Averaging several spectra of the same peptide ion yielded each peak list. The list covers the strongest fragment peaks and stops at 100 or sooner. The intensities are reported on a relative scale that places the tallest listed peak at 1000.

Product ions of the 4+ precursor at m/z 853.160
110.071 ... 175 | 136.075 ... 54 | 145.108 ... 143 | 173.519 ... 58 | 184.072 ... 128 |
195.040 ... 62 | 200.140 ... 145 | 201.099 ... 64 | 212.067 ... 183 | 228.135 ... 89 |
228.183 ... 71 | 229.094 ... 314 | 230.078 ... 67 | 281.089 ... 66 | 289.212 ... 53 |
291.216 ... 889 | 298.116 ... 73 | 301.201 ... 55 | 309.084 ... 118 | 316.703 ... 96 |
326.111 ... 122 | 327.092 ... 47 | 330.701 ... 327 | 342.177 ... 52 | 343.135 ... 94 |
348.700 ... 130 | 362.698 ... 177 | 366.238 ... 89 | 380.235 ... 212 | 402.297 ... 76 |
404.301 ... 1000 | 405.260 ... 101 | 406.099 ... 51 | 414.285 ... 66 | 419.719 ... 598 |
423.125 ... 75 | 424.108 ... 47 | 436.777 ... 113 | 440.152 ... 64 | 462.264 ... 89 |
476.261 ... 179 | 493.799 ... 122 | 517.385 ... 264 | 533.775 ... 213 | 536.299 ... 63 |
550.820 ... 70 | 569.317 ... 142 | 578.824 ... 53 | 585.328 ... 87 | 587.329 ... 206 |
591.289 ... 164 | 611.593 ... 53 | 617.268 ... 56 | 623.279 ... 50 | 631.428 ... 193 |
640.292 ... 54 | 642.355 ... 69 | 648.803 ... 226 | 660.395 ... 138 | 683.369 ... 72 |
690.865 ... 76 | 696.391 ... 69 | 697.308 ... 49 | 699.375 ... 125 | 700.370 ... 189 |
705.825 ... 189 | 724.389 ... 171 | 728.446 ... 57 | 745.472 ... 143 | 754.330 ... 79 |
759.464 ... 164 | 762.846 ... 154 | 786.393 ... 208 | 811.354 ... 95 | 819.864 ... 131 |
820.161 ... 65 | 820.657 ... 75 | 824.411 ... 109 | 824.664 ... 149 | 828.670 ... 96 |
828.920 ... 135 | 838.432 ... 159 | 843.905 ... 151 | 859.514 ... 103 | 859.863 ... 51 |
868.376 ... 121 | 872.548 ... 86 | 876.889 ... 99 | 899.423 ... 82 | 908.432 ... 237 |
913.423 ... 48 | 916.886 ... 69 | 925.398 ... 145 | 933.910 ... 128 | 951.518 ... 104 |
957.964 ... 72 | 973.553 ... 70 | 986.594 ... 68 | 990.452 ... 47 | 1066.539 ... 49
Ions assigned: 291.216 y1 | 405.260 y2 | 536.299 y3 | 683.369 y4 | 578.824 y7++ | 700.370 y9++ | 786.393 y11++ | 843.905 y12++ | 908.432 y13++ | 957.964 y14++ | 660.395 b3 | 330.701 b3++ | 759.464 b4 | 380.235 b4++ | 872.548 b5 | 436.777 b5++ | 986.594 b6 | 493.799 b6++ | 550.820 b7++ | 585.328 b8-H3PO4++ | 642.355 b9-H3PO4++ | 699.375 b10-H3PO4++ | 828.670 precursor-H3PO4++++ | 342.177 int LNN | 145.108 tag ion | 828.920 precursor-H3PO4++++ iso1
Assignment: [iTRAQ4plex]-K[iTRAQ4plex]NEVLNNS[Phospho]NNVEDGDNENSK[iTRAQ4plex]FMNK[iTRAQ4plex] (99%)
Formula: C127[13C]12H226N39[15N]4O52PS; Calculated mass: 3408.6104 Da; Protein match: P-type sodium-transporting ATPase4 (ATP4, A0A143ZZK9); Position in protein: 62-85; Protein's organism: Plasmodium falciparum

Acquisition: Sample origin: Plasmodium falciparum. Fragment ions were generated by HCD.